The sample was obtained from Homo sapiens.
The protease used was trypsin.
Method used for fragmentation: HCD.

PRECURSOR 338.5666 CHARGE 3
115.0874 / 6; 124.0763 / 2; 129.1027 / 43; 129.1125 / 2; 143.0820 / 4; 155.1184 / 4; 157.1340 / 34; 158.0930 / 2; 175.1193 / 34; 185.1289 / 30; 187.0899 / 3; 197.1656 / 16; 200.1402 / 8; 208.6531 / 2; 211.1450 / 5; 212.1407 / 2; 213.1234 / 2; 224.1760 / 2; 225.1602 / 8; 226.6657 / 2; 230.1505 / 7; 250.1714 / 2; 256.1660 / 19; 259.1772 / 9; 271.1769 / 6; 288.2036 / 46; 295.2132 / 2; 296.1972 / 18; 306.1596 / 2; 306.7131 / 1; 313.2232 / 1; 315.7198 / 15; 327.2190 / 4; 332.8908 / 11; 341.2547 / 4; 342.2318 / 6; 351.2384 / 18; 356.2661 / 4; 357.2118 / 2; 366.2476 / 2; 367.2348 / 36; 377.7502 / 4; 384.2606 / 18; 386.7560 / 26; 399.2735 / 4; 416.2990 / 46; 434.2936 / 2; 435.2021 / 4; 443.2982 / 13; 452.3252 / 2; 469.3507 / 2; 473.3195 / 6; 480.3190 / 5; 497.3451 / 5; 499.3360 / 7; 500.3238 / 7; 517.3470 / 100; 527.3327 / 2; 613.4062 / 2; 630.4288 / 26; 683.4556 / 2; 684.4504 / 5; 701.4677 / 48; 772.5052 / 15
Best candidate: KLAAITKLR
Estimated confidence: 99%
Calculated monoisotopic mass: 1012.6757 Da
Precursor error: +2.2 ppm
Intensity explained: 87%
Observed mass: 1012.678 Da
Residues the ladder does not order: none
Labelled peaks: 517.3470 [y4], 701.4677 [y6], 288.2036 [y2], 416.2990 [y3], 367.2348 [b4-17], 157.1340 [int(LA-28)], 175.1193 [y1], 185.1289 [int(LA)], 386.7560 [y7^2+], 630.4288 [y5], 256.1660 [int(LAA)], 351.2384 [y6^2+], 296.1972 [b3-17], 384.2606 [b4], 772.5052 [y7], 315.7198 [y5^2+], 443.2982 [y8^2+], 332.8908 [precursor-17^3+], 259.1772 [y4^2+], 225.1602 [b2-17], 200.1402 [y3-17^2+], 500.3238 [y4-17], 499.3360 [y4-18], 230.1505 [int(TK)], 271.1769 [y2-17], 115.0874 [int(AA-28)], 342.2318 [y6-18^2+], 480.3190 [b5-17], 497.3451 [b5], 143.0820 [int(AA)], 399.2735 [y3-17], 356.2661 [a4], 377.7502 [y7-18^2+], 158.0930 [y1-17], 683.4556 [y6-18], 250.1714 [y4-18^2+], 613.4062 [y5-17], 434.2936 [y8-18^2+], 295.2132 [b3-18], 469.3507 [a5], 357.2118 [int(AAIT)], 129.1125 [imm(R)], 212.1407 [int(TK-18)], 224.1760 [b2-18], 366.2476 [b4-18], 208.6531 [y3^2+], 306.7131 [y5-18^2+], 313.2232 [b3]